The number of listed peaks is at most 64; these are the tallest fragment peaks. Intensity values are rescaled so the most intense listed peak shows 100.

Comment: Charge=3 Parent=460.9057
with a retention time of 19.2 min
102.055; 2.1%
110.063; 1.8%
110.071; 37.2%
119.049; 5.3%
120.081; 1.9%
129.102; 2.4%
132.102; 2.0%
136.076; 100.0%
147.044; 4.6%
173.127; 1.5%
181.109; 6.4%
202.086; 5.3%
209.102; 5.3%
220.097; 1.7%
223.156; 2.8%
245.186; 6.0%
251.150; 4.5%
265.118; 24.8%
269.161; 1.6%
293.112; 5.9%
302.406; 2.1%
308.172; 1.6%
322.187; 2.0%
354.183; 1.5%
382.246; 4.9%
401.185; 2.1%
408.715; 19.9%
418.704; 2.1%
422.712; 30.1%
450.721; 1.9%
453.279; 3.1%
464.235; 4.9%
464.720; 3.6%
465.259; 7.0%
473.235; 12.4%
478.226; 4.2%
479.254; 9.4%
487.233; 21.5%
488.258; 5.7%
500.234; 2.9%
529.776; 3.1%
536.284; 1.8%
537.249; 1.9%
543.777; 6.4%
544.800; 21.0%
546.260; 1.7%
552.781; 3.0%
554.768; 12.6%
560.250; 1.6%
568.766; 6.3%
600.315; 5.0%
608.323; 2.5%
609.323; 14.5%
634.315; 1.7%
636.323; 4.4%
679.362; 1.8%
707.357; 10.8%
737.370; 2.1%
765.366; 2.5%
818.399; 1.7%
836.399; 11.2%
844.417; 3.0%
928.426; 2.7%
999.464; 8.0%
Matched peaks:
ion	m/z
y1 +L	132.102
y2 +L	245.186
y3 +H	382.246
y4 +A	453.279
y10 2+	544.800
y11 2+ +E	609.323
b2 +YE	293.112
b8	928.426
b8 2+	464.720
b9 +A	999.464
b9 2+	500.234
b10 2+ +H	568.766
y10-NH3 2+	536.284
y11-H2O 2+	600.315
b10-NH3 2+	560.250
a2	265.118
internal-AH-CO	181.109
internal-AH	209.102
internal-HL-CO	223.156
internal-HL	251.150
internal-HVA	308.172
internal-AHL	322.187
imm E	102.055
imm H	110.071
imm Y	136.076
Interpretation: YEGGREHVAHLL (prob. 99%)
Modified residues: none; Elemental formula: C61H93N19O18; Theoretical neutral mass: 1379.6946 Da; Bonds covered: 6 of 11; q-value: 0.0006; Protein match: Alpha-1-acid glycoprotein 2 (ORM2, P19652); Protein's organism: Homo sapiens; Cleavage: one end was not made by the enzyme

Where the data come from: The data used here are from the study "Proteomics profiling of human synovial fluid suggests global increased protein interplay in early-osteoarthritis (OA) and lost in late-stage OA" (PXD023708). Sample source (organism): Homo sapiens. The sample: material: synovial fluid; clinical group: knee osteoarthritis. Cleaved with trypsin. Tandem mass spectra were obtained on Q Exactive HF-X by means of HCD fragmentation.